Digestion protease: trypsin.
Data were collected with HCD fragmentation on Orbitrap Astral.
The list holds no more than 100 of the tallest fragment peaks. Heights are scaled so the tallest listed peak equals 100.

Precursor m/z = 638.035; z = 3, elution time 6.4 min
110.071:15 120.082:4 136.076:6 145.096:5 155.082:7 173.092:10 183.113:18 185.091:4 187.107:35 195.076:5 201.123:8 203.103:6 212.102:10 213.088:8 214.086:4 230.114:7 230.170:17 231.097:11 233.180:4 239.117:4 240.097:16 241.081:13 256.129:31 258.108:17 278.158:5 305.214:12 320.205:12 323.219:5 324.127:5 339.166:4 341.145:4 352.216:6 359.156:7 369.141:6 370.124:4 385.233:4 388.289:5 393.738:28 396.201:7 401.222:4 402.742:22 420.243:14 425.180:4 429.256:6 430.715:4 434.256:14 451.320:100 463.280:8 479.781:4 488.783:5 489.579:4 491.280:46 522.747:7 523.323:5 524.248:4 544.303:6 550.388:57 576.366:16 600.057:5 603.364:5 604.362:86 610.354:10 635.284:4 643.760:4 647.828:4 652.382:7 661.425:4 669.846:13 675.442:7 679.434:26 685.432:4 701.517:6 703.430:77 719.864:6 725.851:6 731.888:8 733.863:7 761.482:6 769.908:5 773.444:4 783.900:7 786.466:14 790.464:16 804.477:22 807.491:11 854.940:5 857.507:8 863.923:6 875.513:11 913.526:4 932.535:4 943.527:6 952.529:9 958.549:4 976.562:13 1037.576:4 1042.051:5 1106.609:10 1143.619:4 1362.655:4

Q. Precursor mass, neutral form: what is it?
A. 1911.083 Da, calculated as (m/z − 1.00728) × 3.

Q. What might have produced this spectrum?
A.
#1 (+304.21)-EGIVTATEQEVK(+304.21) 99%

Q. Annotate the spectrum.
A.
| m/z | ion |
|---|---|
| 451.320 | y1 +K(+304.21) |
| 550.388 | y2 +V |
| 679.434 | y3 +E |
| 807.491 | y4 +Q |
| 1037.576 | y6 +TE |
| 434.256 | b1 +(+304.21)-E |
| 491.280 | b2 +G |
| 604.362 | b3 +I |
| 703.430 | b4 +V |
| 804.477 | b5 +T |
| 875.513 | b6 +A |
| 976.562 | b7 +T |
| 661.425 | y3-H2O |
| 790.464 | y4-NH3 |
| 786.466 | b5-H2O |
| 857.507 | b6-H2O |
| 958.549 | b7-H2O |
| 463.280 | a2 |
| 576.366 | a3 |
| 145.096 | int TA-CO |
| 155.082 | int TA-H2O |
| 173.092 | int TA |
| 183.113 | int VT-H2O |
| 201.123 | int VT |
| 203.103 | int TE-CO |
| 213.088 | int TE-H2O |
| 230.114 | int EQ-CO |
| 231.097 | int TE |
| 240.097 | int EQ-H2O |
| 258.108 | int EQ |
| 341.145 | int TEQ-H2O |
| 359.156 | int TEQ |
| 305.214 | whole tag |

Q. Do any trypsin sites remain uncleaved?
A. No missed cleavages.